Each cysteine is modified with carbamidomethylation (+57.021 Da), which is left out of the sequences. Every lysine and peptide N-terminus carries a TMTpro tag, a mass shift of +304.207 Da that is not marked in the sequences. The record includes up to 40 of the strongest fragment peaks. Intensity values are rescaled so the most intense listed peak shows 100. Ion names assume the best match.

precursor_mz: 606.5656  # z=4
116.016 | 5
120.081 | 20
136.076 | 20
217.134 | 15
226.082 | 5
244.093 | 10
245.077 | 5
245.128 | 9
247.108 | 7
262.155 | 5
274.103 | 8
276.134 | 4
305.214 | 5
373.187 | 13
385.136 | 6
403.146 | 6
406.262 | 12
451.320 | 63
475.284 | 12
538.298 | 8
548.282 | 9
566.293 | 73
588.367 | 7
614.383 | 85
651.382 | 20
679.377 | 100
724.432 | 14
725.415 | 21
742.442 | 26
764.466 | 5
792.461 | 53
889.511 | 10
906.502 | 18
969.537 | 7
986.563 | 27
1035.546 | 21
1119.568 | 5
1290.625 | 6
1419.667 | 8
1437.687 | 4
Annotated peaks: 120.08 [imm. F]; 136.08 [imm. Y]; 217.13 [int(PF-CO)]; 226.08 [int(NE-H2O)]; 244.09 [int(NE)]; 245.08 [int(DE)]; 245.13 [int(PF)]; 274.10 [int(TGD)]; 276.13 [int(FQ)]; 305.21 [tag ion]; 373.19 [int(PFQ)]; 403.15 [int(ETGD)]; 406.26 [b1]; 451.32 [y1]; 538.30 [a2]; 548.28 [b2-H2O]; 566.29 [b2]; 614.38 [y2]; 651.38 [a3]; 679.38 [b3]; 724.43 [y3-H2O]; 725.42 [y3-NH3]; 742.44 [y3]; 764.47 [a4]; 792.46 [b4]; 889.51 [y4]; 906.50 [b5]; 969.54 [y5-NH3]; 986.56 [y5]; 1035.55 [b6]; 1119.57 [b7-NH3]; 1290.63 [b9-H2O]; 1419.67 [b10-H2O]; 1437.69 [b10]
Call: TCLLNETGDEPFQYK
Probability correct: 99%
Modified residues: only the fixed ones
Chemical formula: C95[13C]14H169N21[15N]4O34S
Precursor mass error: -0.1 ppm
Share of listed intensity explained: 94%
Bonds covered: 11 of 14
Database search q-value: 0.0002
Protein match: Glutamine synthetase (Glul, P09606)
Location: 358-372
Taxon: Rattus norvegicus
Neutral mass: 2422.233 Da
Residues whose order the peaks leave open: T7-E10

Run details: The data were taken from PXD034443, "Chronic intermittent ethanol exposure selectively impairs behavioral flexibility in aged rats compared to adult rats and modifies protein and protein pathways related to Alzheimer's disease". Material from Rattus norvegicus was analysed. The sample: material: hippocampus; time: young adult (8 weeks old at start); tmt mix: ethanol gavage and water gavage rats; fraction: 23. The protease here was trypsin. The instrument used was Q Exactive HF.